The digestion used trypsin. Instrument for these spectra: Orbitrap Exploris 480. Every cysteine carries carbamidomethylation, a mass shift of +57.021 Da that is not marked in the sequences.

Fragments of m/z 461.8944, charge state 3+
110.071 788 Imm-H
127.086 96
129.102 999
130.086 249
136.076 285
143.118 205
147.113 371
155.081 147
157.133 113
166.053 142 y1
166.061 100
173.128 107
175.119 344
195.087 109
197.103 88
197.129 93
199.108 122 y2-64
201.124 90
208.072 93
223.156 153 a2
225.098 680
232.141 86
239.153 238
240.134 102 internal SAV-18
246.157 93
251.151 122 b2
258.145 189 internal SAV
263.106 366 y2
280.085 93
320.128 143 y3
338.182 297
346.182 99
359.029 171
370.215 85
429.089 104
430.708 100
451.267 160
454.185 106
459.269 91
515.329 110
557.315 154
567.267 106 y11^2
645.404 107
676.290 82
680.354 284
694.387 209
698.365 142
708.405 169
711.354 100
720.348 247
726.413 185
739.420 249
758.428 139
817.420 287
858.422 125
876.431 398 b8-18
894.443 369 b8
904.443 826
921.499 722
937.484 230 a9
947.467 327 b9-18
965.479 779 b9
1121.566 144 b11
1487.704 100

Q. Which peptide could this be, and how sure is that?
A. IHRPSDTSAVGPM[+15.9949] - 0.99

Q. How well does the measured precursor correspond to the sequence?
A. The calculated value is m/z 461.8944, and the resulting error is +0.1 ppm.

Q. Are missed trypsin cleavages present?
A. No missed cleavages.